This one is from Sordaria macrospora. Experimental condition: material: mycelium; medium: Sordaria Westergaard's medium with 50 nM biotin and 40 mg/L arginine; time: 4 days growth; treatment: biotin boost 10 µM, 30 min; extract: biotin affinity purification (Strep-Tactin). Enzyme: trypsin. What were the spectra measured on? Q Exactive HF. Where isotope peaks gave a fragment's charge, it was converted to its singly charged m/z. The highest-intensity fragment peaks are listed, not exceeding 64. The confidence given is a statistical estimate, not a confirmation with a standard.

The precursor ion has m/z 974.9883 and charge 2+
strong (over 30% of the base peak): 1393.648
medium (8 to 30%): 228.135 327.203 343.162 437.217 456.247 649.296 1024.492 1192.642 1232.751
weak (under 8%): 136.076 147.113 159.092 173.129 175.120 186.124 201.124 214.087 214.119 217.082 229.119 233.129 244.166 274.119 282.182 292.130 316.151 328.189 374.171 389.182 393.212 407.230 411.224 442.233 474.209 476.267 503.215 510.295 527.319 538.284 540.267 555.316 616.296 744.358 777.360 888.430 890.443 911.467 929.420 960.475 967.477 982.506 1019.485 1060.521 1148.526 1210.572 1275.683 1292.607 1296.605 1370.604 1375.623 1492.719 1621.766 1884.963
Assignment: TDVFFM[+15.9949]PIAAQMTYGIK, fairly high, 90%
Modified residues: oxidation on M6
Intensity explained: 11%
Bonds covered: 6 of 16
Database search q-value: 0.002
Protein: Elongation factor 1-alpha (SMACR_03426, A0A8S8ZCE2)
Location: 481-497
Neutral mass: 1947.962 Da
Labelled peaks: 136.076 is immonium Y; 147.113 is y1+; 217.082 is b2+; 316.151 is b3+; 911.467 is y8+; 982.506 is y9+; 1192.642 is y11+; 1275.683 is y12-CH4SO+